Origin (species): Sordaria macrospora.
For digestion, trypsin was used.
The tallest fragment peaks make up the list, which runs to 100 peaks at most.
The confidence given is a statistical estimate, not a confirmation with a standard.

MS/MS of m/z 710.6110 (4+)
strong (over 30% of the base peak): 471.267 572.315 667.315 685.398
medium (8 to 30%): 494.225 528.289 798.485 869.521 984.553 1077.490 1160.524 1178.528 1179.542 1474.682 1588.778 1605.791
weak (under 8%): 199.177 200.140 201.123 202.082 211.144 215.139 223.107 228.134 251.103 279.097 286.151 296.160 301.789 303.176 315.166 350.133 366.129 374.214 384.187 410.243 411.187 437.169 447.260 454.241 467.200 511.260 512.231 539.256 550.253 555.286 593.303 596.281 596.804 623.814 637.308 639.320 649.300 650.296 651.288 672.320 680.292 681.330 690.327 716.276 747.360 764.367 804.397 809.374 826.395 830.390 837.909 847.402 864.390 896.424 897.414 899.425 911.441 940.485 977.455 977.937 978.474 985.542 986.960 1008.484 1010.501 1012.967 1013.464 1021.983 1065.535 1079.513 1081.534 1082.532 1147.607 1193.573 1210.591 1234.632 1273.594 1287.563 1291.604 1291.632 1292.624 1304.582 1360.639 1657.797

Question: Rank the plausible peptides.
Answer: SLSNHGAPPTDTLSNLSYDALITPAQR
Posterior probability: 99%
Alternative assignments: none found

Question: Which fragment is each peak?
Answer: 200.140 internal-NL-CO; 201.123 b2; 202.082 internal-SN; 215.139 internal-TL; 223.107 internal-SY-CO; 228.134 internal-NL; 251.103 internal-SY; 279.097 internal-YD; 286.151 y2-NH3; 296.160 internal-PPT; 303.176 y2; 315.166 internal-LSN; 350.133 internal-YDA; 366.129 internal-SYD; 374.214 y3; 384.187 b4-H2O; 411.187 internal-PPTD; 437.169 internal-SYDA; 454.241 y4-NH3; 471.267 y4; 511.260 a5; 512.231 internal-PPTDT; 539.256 b5; 555.286 y5-NH3; 572.315 y5; 596.281 b6; 637.308 b13-H2O++; 639.320 a7; 649.300 b7-H2O; 650.296 b7-NH3; 667.315 b7; 685.398 y6; 764.367 b8; 798.485 y7; 837.909 b17-H2O++; 869.521 y8; 977.455 b19-NH3++; 984.553 y9; 1012.967 b20-NH3++; 1077.490 b11; 1147.607 y10; 1160.524 b12-H2O; 1178.528 b12; 1234.632 y11; 1291.632 b13; 1360.639 b14-H2O; 1474.682 b15-H2O; 1605.791 b16

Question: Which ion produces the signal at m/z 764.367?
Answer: The peak at m/z 764.367 is the ion b8, which here means the first 8 residues (SLSNHGAP), charge 1+.

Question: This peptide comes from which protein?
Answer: L-lactate dehydrogenase (cytochrome) (SMACR_00944, A0A8S8ZPE8), residues 466 to 492.